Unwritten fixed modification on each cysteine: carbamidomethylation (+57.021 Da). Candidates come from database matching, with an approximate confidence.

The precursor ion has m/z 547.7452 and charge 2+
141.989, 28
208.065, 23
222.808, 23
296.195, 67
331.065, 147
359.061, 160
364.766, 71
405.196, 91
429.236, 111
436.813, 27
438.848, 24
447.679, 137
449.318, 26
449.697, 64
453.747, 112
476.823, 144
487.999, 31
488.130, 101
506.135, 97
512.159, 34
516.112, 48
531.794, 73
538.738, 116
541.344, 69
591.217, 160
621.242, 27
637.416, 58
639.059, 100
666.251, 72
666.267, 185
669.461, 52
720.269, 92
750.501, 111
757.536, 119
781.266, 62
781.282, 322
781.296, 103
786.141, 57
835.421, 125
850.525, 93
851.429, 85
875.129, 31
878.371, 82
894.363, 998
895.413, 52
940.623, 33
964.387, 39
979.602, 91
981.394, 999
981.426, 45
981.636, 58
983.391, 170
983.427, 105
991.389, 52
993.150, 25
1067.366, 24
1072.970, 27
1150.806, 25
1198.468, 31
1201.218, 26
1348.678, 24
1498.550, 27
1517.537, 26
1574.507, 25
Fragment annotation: 666.251 -> y(4) | 781.282 -> y(5) +D | 894.363 -> y(6) +L | 447.679 -> y(6)++ | 981.394 -> y(7) +S | 429.236 -> b(4) | 296.195 -> b(3)-H2O | 538.738 -> precursor-H2O++ | 359.061 -> internal-DY[Phospho] | 506.135 -> internal-DY[Phospho]F
Peptide call: LSLDY[Phospho]FEK (95%)
PTMs: phosphorylation on Y5; Chemical formula: C48H72N9O18P; Calculated monoisotopic mass: 1093.4733 Da; Mass error: +2.3 ppm; Cleavages seen: 4 of 7; Precursor neutral mass: 1093.476 Da; Residues the ladder does not order: Y5-K8

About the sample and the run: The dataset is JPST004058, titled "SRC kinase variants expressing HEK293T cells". Taxonomy: Homo sapiens. The sample: strain: HEK293T; material: cell lysate; extract: TiO2 phosphopeptide enrichment. Peptides were produced with trypsin as the protease.